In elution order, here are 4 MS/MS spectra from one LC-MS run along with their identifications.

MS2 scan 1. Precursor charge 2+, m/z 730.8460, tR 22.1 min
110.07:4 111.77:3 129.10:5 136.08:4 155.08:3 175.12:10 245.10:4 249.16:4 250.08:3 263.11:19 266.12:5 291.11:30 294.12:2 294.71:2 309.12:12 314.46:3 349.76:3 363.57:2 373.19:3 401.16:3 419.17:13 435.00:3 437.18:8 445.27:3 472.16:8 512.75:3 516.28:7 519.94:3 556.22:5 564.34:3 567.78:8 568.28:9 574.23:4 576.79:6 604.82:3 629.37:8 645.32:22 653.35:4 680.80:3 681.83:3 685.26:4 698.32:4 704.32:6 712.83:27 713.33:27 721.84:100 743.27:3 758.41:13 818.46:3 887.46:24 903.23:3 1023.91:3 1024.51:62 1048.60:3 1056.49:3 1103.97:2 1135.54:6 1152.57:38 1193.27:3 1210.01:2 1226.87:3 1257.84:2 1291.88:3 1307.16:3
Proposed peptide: (+42.01)-EHQHEEIQNVR [confident, 99%]
Backbone bonds with an ion: 8 of 10; Protein's organism: Homo sapiens
Identified fragments: 110.07 H immonium; 175.12 y1; 266.12 internal HQ; 291.11 b2-H2O; 309.12 b2; 419.17 b3-H2O; 437.18 b3; 512.75 y8++; 516.28 y4; 556.22 b4-H2O; 567.78 y9-H2O++; 568.28 y9-NH3++; 574.23 b4; 576.79 y9++; 629.37 y5; 645.32 y10++; 685.26 b5-H2O; 721.84 parent-H2O++; 758.41 y6; 887.46 y7; 1024.51 y8; 1135.54 y9-NH3; 1152.57 y9

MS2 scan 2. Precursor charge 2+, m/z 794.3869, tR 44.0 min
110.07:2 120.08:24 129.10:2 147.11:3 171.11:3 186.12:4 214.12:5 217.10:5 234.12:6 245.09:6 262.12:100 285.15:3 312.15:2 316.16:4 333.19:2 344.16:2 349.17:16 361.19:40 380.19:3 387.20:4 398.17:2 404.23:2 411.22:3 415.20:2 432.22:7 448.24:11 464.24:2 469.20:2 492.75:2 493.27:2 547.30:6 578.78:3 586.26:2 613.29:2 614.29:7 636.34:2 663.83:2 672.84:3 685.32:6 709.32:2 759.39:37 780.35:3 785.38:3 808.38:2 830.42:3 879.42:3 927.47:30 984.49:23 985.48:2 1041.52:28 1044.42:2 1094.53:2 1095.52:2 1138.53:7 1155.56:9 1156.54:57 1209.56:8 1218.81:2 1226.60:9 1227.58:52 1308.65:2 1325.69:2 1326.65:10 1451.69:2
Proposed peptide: FNVAN(+0.98)GGPAPDVVSDK [confident, 99%]
Backbone bonds with an ion: 12 of 15; Protein's organism: Homo sapiens
Identified fragments: 120.08 F immonium; 129.10 y1-H2O; 147.11 y1; 171.11 internal VA; 186.12 internal NV-CO; 214.12 internal NV; 234.12 a2; 245.09 b2-NH3; 262.12 b2; 285.15 internal NVA; 312.15 internal PDV; 333.19 a3; 344.16 b3-NH3; 349.17 y3; 361.19 b3; 404.23 a4; 411.22 internal PDVV; 415.20 b4-NH3; 432.22 b4; 448.24 y4; 464.24 y9++; 492.75 y10++; 547.30 y5; 578.78 y12++; 586.26 b6-H2O; 614.29 y13++; 663.83 y14++; 759.39 y7; 785.38 parent-H2O++; 830.42 y8; 927.47 y9; 984.49 y10; 1041.52 y11; 1138.53 y12-H2O; 1156.54 y12; 1209.56 y13-H2O; 1227.58 y13

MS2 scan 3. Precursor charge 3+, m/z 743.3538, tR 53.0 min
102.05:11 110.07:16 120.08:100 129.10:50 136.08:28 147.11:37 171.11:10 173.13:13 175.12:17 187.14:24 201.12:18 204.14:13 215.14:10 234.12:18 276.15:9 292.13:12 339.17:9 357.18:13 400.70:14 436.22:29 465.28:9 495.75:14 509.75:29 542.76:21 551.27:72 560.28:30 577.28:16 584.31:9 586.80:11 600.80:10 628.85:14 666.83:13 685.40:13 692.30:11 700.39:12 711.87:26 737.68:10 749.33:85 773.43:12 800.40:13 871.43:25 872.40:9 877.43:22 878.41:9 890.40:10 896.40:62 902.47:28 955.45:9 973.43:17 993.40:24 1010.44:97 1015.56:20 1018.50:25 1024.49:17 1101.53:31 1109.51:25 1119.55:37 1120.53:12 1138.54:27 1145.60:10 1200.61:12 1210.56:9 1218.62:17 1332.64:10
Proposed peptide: (+42.01)-KLYHSEAFTVNFGDTEEAK [confident, 99%]
Backbone bonds with an ion: 12 of 18; Protein's organism: Homo sapiens
Identified fragments: 102.05 E immonium; 110.07 H immonium; 120.08 F immonium; 129.10 y1-H2O; 136.08 Y immonium; 147.11 y1; 171.11 b1; 201.12 y2-NH3; 400.70 b6++; 436.22 b7++; 509.75 b8++; 551.27 b9-H2O++; 560.28 b9++; 577.28 y5; 584.31 b4; 600.80 b10-H2O++; 666.83 b11++; 692.30 y6; 737.68 parent-NH3+++; 749.33 y7; 800.40 b6; 871.43 b7; 896.40 y8; 993.40 y9-NH3; 1010.44 y9; 1018.50 b8; 1101.53 b9-H2O; 1109.51 y10; 1119.55 b9; 1200.61 b10-H2O; 1210.56 y11; 1218.62 b10; 1332.64 b11

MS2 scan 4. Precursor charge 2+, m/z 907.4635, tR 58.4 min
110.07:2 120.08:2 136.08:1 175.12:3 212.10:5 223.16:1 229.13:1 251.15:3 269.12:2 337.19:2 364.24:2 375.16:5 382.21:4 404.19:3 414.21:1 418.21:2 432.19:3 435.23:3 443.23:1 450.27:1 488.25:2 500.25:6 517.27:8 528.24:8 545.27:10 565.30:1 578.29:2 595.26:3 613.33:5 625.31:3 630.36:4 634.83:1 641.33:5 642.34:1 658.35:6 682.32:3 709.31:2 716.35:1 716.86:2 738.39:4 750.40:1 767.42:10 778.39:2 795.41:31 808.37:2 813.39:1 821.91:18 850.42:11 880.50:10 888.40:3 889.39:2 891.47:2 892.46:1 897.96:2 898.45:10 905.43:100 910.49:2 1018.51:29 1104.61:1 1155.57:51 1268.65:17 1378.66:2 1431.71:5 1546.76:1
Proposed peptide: LGPNYLHIPVNC(+57.02)PYR isolated at M+1 [fairly confident, 90%]
Backbone bonds with an ion: 12 of 14; Protein's organism: Homo sapiens
Identified fragments: 110.07 H immonium; 136.08 Y immonium; 175.12 y1; 212.10 internal PN; 223.16 internal LH-CO; 251.15 internal LH; 269.12 internal GPN; 364.24 internal LHI; 375.16 internal PNY; 382.21 b4; 414.21 internal YLH; 418.21 y3-NH3; 432.19 internal GPNY; 435.23 y3; 488.25 internal PNYL; 517.27 a5; 528.24 b5-NH3; 545.27 b5; 578.29 y9++; 595.26 y4; 630.36 a6; 634.83 y10++; 641.33 b6-NH3; 658.35 b6; 709.31 y5; 738.39 internal PNYLHI; 767.42 a7; 778.39 b7-NH3; 795.41 b7; 808.37 y6; 813.39 y13-NH3++; 821.91 y13++; 850.42 y14++; 888.40 y7-NH3; 891.47 b8-NH3; 897.96 parent-H2O++; 898.45 parent-NH3++; 905.43 y7; 1018.51 y8; 1104.61 b10; 1155.57 y9; 1268.65 y10; 1431.71 y11

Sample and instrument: Sample from Homo sapiens. Protein cleavage by trypsin. Fragmentation: HCD.